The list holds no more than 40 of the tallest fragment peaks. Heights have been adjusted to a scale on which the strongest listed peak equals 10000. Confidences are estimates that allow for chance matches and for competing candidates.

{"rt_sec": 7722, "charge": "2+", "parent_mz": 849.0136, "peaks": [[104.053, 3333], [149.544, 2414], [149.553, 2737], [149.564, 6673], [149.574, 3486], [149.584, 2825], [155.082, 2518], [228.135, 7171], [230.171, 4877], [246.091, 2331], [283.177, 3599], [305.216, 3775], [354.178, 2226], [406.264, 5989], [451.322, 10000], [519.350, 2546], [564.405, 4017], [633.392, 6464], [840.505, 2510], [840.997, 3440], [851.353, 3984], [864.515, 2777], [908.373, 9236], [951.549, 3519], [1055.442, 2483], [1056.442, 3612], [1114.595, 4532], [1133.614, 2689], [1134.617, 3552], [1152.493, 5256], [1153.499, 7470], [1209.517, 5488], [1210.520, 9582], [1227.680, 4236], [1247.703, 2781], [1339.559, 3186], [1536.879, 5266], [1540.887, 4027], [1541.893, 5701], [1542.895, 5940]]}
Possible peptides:
1) [TMTpro]-TLNLSGNELK[TMTpro] (prob. 0.90)
Mods: a TMTpro tag on the N-terminus and a TMTpro tag on K10; Share of listed intensity explained: 27%; Bond coverage: 7 of 9; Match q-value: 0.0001
Annotation:
305.22  intact tag
406.26  b1
451.32  y1
519.35  b2
564.41  y2
633.39  b3
840.51  parent-NH3++
864.52  y5
951.55  y6
1133.61  b8
1134.62  b8 isotope

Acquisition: Species: Mus musculus. The protease used was trypsin. The mass spectrometer used was Orbitrap Fusion, with HCD as the fragmentation method.